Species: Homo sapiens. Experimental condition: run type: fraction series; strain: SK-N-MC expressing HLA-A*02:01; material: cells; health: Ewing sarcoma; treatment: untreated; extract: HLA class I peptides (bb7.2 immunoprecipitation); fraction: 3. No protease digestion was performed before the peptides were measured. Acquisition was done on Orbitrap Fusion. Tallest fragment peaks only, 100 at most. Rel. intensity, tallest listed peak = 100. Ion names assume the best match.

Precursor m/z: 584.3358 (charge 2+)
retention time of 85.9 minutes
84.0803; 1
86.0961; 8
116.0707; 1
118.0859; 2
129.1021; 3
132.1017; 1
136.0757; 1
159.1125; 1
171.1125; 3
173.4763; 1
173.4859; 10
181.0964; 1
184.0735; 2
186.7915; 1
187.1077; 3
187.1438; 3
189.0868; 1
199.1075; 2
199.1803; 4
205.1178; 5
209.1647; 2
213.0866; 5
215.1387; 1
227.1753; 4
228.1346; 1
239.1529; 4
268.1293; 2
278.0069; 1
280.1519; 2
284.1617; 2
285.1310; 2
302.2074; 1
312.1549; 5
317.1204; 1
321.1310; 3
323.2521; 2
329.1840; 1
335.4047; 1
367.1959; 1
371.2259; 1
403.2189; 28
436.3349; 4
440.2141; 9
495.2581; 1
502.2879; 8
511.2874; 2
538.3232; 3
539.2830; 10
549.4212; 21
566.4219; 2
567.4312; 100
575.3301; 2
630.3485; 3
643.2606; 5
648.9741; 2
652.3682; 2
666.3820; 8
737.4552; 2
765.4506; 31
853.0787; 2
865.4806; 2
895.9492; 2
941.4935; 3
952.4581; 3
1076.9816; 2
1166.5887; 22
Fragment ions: 86.10 [immonium L/I] | 118.09 [y1] | 187.11 [y2-H2O] | 199.18 [a2] | 205.12 [y2] | 209.16 [b2-H2O] | 227.18 [b2] | 312.15 [int PDV] | 403.22 [y4] | 440.21 [int PDVQ] | 502.29 [y5] | 538.32 [b5] | 539.28 [int PDVQV] | 575.33 [precursor-H2O++] | 630.35 [y6] | 666.38 [b6] | 737.46 [a7] | 765.45 [b7] | 941.49 [y9]
Likeliest peptide: LLPDVQVPTSV [very strong]
Molecular formula: C53H90N12O17; Theoretical neutral mass: 1166.6547 Da; Precursor mass error: +2.0 ppm; Matched intensity: 37%; Bonds covered: 6 of 10; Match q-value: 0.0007; Protein match: Structural maintenance of chromosomes flexible hinge domain-containing protein 1 (SMCHD1, A6NHR9); Protein's organism: Homo sapiens